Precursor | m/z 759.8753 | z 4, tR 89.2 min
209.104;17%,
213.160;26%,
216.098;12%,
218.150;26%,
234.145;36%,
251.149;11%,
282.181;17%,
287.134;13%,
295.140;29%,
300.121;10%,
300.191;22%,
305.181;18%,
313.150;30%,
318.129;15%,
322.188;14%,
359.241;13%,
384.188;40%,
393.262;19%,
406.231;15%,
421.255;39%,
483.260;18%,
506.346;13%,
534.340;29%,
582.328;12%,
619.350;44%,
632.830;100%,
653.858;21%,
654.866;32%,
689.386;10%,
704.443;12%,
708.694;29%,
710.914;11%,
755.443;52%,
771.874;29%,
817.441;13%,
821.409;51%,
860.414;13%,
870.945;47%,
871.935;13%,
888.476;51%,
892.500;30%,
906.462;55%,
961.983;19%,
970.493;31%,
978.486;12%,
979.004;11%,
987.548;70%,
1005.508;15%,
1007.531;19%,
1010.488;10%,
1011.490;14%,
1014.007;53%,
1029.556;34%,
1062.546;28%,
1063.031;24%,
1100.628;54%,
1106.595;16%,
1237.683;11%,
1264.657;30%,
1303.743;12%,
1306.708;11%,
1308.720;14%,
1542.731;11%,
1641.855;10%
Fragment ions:
m/z 1029.556: y10
m/z 1010.488: y18++
m/z 821.409: y22+++
m/z 318.129: b3
m/z 978.486: y18-CH4SO++
m/z 300.121: b3-H2O
Candidates, best first: {"TTDVTGSIELPQDKEM[+15.9949]VM[+15.9949]PGDNVSITVK": "60%", "anything else": "40%"}
Precursor neutral mass: 3035.472 Da
Apparently also in the isolation window: VLSIVDHPALDAIR [z=2] - b2 213.160, b3 300.191, y3 359.241, y7 755.443, y8 892.500, y9 1007.531, y10 1106.595, y12 1306.708

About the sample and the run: The sample is from Cupriavidus metallidurans CH34. Conditions of this sample: medium: Tris-buffered mineral salt medium with sodium gluconate. Enzyme: trypsin. Instrument: Orbitrap Exploris 480 (fragmentation by HCD).